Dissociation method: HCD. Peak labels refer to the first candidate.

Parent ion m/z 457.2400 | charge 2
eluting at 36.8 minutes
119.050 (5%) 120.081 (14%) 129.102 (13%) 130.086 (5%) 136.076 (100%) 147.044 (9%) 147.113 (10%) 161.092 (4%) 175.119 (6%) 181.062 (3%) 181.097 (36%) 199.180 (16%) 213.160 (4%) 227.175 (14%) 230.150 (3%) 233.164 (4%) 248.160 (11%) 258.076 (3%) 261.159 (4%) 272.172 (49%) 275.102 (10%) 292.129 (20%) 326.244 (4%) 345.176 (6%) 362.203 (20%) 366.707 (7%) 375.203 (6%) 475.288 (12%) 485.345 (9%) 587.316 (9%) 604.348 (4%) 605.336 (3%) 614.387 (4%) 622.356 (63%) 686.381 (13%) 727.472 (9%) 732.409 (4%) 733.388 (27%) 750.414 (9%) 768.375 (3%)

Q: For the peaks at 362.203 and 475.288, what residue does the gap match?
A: The peaks are 113.085 apart, matching leucine or isoleucine (L/I) with residue mass 113.084.

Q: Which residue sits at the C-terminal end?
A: K, that is, lysine.

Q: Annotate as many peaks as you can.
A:
147.113  y1
248.160  y2
362.203  y3
475.288  y4
622.356  y5
750.414  y6
292.129  b2
129.102  y1-H2O
130.086  y1-NH3
230.150  y2-H2O
345.176  y3-NH3
604.348  y5-H2O
732.409  y6-H2O
733.388  y6-NH3
366.707  y6-H2O^2+
275.102  b2-NH3
233.164  internal FL-CO
261.159  internal FL
375.203  internal FLN
120.081  imm(F)
136.076  imm(Y)

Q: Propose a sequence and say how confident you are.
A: YQFLNTK (0.99)

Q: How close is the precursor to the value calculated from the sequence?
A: m/z (calc) = 457.2425; error = -5.5 ppm.